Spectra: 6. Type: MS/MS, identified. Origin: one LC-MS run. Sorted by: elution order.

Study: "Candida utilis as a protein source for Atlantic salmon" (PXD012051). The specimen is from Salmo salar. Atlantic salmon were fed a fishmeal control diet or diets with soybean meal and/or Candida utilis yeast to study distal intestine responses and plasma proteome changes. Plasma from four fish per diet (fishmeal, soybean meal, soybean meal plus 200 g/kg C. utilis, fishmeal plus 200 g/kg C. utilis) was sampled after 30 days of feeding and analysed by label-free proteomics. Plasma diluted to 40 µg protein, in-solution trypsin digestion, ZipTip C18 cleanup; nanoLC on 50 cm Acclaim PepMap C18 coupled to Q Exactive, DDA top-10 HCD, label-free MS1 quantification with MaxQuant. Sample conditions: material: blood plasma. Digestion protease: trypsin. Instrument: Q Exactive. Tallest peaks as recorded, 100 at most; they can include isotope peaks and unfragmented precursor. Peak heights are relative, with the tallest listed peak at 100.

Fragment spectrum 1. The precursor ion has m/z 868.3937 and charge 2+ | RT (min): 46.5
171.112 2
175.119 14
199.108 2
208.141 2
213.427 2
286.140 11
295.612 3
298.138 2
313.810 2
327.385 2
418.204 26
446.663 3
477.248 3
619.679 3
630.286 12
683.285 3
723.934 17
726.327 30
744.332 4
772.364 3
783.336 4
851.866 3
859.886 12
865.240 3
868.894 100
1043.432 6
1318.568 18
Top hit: GLDLNYC[Carbamidomethyl]RNPDNER
Estimated probability: 90%
Other possibilities: n/a
Precursor error: -0.9 ppm
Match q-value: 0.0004
Measured neutral mass: 1734.773 Da
Order taken from the database: G1-L2, L4-R8, P10-D11, N12-E13
Identified fragments:
| m/z | ion |
|---|---|
| 175.12 | y1 |
| 418.20 | y3 |
| 630.29 | y5 |
| 744.33 | y6 |
| 783.34 | y12(2+) |
| 171.11 | b2 |
| 286.14 | b3 |
| 1318.57 | b11 |
| 726.33 | y6-H2O |
| 1043.43 | y8-NH3 |
| 859.89 | prec-NH3(2+) |

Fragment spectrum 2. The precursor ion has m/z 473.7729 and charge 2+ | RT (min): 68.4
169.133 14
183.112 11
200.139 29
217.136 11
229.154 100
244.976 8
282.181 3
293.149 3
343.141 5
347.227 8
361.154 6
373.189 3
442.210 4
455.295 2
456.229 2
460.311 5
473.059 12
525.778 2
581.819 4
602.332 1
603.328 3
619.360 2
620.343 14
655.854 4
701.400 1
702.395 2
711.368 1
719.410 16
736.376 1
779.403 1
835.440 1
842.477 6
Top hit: NLVC[Carbamidomethyl]LSLK
Estimated probability: 99%
Other possibilities: n/a
Precursor error: -0.5 ppm
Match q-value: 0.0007
Measured neutral mass: 945.531 Da
Order taken from the database: N1-L2, S6-K8
Identified fragments:
| m/z | ion |
|---|---|
| 347.23 | y3 |
| 460.31 | y4 |
| 620.34 | y5 |
| 719.41 | y6 |
| 602.33 | y5-H2O |
| 603.33 | y5-NH3 |
| 701.40 | y6-H2O |
| 702.40 | y6-NH3 |
| 200.14 | a2 |
| 343.14 | int(C[Carbamidomethyl]LS-H2O) |
| 361.15 | int(C[Carbamidomethyl]LS) |
| 373.19 | int(LVC[Carbamidomethyl]) |

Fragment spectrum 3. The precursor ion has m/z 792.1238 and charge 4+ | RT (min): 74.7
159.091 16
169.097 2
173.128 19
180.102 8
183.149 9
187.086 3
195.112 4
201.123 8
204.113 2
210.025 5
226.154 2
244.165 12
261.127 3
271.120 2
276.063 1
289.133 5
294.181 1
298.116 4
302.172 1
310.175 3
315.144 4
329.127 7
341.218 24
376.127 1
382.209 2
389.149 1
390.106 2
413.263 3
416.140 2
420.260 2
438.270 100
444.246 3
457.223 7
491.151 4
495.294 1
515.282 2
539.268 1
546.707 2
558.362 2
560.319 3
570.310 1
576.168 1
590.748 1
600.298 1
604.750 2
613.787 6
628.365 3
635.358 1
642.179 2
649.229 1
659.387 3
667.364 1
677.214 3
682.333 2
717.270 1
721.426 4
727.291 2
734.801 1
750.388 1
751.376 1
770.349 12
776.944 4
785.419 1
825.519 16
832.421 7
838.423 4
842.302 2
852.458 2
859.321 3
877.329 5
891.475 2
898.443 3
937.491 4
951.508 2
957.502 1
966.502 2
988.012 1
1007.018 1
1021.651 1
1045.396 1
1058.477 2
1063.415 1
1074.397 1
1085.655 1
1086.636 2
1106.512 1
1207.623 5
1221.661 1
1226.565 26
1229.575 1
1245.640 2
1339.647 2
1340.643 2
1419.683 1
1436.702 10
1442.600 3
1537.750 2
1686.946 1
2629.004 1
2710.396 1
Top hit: TVTC[Carbamidomethyl]NDGEWQTPLPAC[Carbamidomethyl]KPQGVIC[Carbamidomethyl]DPPPK
Estimated probability: 90%
Other possibilities: n/a
Precursor error: -2.2 ppm
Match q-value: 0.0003
Measured neutral mass: 3164.466 Da
Order taken from the database: T1-V2, C4-E8, P12-L13, P14-K17, P18-D24, P27-K28
Identified fragments:
| m/z | ion |
|---|---|
| 244.17 | y2 |
| 341.22 | y3 |
| 438.27 | y4 |
| 1207.62 | y11 |
| 832.42 | y15(2+) |
| 937.49 | y17(2+) |
| 988.01 | y18(2+) |
| 201.12 | b2 |
| 302.17 | b3 |
| 877.33 | b8 |
| 1063.42 | b9 |
| 226.15 | y2-H2O |
| 420.26 | y4-H2O |
| 859.32 | b8-H2O |
| 1045.40 | b9-H2O |
| 173.13 | a2 |
| 169.10 | int(PA) |
| 195.11 | int(PP) |
| 276.06 | int(C[Carbamidomethyl]D) |
| 289.13 | int(C[Carbamidomethyl]K) |
| 315.14 | int(WQ) |
| 329.13 | int(PAC[Carbamidomethyl]) |
| 376.13 | int(TC[Carbamidomethyl]N) |
| 382.21 | int(PQGV) |
| 389.15 | int(IC[Carbamidomethyl]D) |
| 390.11 | int(C[Carbamidomethyl]ND) |
| 416.14 | int(NDGE) |
| 457.22 | int(PAC[Carbamidomethyl]K) |
| 491.15 | int(TC[Carbamidomethyl]ND) |
| 495.29 | int(PQGVI) |
| 539.27 | int(PLPAC[Carbamidomethyl]) |
| 682.33 | int(PAC[Carbamidomethyl]KPQ) |
| 159.09 | W immonium |

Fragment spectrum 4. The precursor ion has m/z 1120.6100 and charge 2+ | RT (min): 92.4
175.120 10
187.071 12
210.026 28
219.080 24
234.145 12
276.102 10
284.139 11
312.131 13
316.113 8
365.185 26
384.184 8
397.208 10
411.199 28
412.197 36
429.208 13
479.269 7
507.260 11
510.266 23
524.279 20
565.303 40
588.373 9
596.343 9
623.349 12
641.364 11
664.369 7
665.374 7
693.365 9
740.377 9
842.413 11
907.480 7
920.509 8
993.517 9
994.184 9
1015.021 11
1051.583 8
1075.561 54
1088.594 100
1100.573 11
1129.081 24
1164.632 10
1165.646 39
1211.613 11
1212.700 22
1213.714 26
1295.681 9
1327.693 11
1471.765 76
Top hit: IVGGNTVKPGEIPWQVSLMSK
Estimated probability: 90%
Other possibilities: n/a
Precursor error: +0.9 ppm
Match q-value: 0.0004
Measured neutral mass: 2239.205 Da
Order taken from the database: I1-V7, P9-I12, P13-Q15, S17-L18, S20-K21
Identified fragments:
| m/z | ion |
|---|---|
| 234.15 | y2 |
| 365.19 | y3 |
| 565.30 | y5 |
| 664.37 | y6 |
| 1075.56 | y9 |
| 1471.77 | y13 |
| 641.36 | b7 |
| 1165.65 | b12 |
| 524.28 | b6-H2O |
| 623.35 | b7-H2O |
| 397.21 | int(PGEI) |
| 412.20 | int(PWQ) |

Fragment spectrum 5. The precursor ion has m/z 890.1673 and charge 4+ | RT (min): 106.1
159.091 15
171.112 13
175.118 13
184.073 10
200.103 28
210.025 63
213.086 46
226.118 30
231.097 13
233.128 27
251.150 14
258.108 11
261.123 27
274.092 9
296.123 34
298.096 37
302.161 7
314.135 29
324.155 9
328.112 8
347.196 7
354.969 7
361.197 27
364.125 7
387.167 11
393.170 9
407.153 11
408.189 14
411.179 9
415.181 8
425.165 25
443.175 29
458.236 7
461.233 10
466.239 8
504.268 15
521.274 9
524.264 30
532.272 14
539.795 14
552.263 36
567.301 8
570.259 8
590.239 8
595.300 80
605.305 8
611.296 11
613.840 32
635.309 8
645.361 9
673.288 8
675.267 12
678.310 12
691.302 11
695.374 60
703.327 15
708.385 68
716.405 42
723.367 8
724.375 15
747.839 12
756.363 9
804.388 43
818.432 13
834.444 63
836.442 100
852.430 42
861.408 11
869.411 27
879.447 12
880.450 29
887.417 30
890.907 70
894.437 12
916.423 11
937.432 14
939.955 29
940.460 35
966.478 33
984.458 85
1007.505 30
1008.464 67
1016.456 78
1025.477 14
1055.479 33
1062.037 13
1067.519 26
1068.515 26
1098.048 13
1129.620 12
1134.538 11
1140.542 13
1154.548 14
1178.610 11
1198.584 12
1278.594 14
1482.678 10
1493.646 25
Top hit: HC[Carbamidomethyl]ILAIQPDTEFTPPELDASSFHM[Oxidation]GPELC[Carbamidomethyl]TK
Estimated probability: 90%
Other possibilities: n/a
Precursor error: +2.5 ppm
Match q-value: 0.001
Measured neutral mass: 3556.640 Da
Order taken from the database: H1-C2, P8-T13, P14-E16, L17-M24, G25-E27, C29-K31
Identified fragments:
| m/z | ion |
|---|---|
| 408.19 | y3 |
| 521.27 | y4 |
| 804.39 | y7 |
| 570.26 | y15(3+) |
| 1016.46 | y18(2+) |
| 298.10 | b2 |
| 411.18 | b3 |
| 524.26 | b4 |
| 595.30 | b5 |
| 708.39 | b6 |
| 836.44 | b7 |
| 984.46 | y18-CH4SO(2+) |
| 393.17 | b3-H2O |
| 818.43 | b7-H2O |
| 296.12 | int(PDT-H2O) |
| 314.14 | int(PDT) |
| 324.16 | int(PPE) |
| 443.18 | int(PDTE) |
| 552.26 | int(PPELD) |

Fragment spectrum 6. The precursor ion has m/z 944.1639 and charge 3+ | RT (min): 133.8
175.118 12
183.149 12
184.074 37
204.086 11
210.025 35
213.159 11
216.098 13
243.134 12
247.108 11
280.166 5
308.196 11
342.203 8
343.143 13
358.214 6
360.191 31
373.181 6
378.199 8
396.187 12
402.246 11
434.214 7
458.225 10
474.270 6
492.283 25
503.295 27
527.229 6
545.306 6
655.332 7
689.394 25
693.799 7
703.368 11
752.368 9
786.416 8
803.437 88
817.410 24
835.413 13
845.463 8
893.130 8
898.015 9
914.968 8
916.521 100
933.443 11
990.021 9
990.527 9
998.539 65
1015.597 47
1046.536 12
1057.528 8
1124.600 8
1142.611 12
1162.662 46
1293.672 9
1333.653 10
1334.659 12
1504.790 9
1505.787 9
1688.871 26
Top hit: YTILSQEPPLPSPNMFVINSVTGGIR
Estimated probability: 90%
Other possibilities: n/a
Precursor error: -1.3 ppm
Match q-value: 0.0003
Measured neutral mass: 2829.470 Da
Order taken from the database: Y1-I3, L4-E7, P8-L10, P11-S12, P13-M15, S20-V21, G23-I25
Identified fragments:
| m/z | ion |
|---|---|
| 175.12 | y1 |
| 402.25 | y4 |
| 503.30 | y5 |
| 689.39 | y7 |
| 803.44 | y8 |
| 916.52 | y9 |
| 1015.60 | y10 |
| 1162.66 | y11 |
| 1504.79 | y14 |
| 1688.87 | y16 |
| 998.54 | y19(2+) |
| 378.20 | b3 |
| 835.41 | b7 |
| 1142.61 | b10 |
| 786.42 | y8-NH3 |
| 990.02 | y19-NH3(2+) |
| 247.11 | b2-H2O |
| 360.19 | b3-H2O |
| 817.41 | b7-H2O |
| 1124.60 | b10-H2O |
| 213.16 | int(VI) |
| 216.10 | int(SQ) |
| 308.20 | int(PPL) |
| 343.14 | int(PNM) |
| 396.19 | int(PSPN) |
| 458.23 | int(LSQE) |
| 474.27 | int(FVIN) |
| 492.28 | int(PPLPS) |
| 527.23 | int(PSPNM) |
| 990.53 | y19-NH3(2+) iso1 |
| 1505.79 | y14 iso1 |